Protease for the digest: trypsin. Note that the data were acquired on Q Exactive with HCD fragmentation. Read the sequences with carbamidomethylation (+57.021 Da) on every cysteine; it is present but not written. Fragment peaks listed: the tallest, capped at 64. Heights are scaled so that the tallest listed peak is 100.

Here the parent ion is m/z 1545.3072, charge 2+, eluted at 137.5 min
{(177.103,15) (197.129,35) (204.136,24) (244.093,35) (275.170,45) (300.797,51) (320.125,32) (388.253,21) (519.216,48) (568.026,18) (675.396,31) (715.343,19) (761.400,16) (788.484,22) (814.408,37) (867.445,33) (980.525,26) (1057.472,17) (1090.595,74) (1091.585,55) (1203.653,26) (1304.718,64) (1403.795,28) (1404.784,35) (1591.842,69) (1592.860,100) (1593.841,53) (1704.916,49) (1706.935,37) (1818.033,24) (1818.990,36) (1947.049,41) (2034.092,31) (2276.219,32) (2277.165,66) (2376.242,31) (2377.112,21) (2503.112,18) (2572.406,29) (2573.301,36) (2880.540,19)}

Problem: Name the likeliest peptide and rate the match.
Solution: GFDQAPVVNESGAILGMVTLGNMLSSLLAGK
Assignment confidence: firm, 99%

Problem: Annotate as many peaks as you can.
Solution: 177.10: a2, 197.13: internal PV, 204.14: y2, 244.09: internal DQ, 275.17: y3, 320.13: b3, 388.25: y4, 519.22: b5, 675.40: y7, 715.34: b7, 788.48: y8, 814.41: b8, 1090.60: y11, 1203.65: y12, 1304.72: y13, 1403.80: y14, 1591.84: y16, 1704.92: y17, 1818.03: y18, 2276.22: y23

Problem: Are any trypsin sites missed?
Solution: It has none.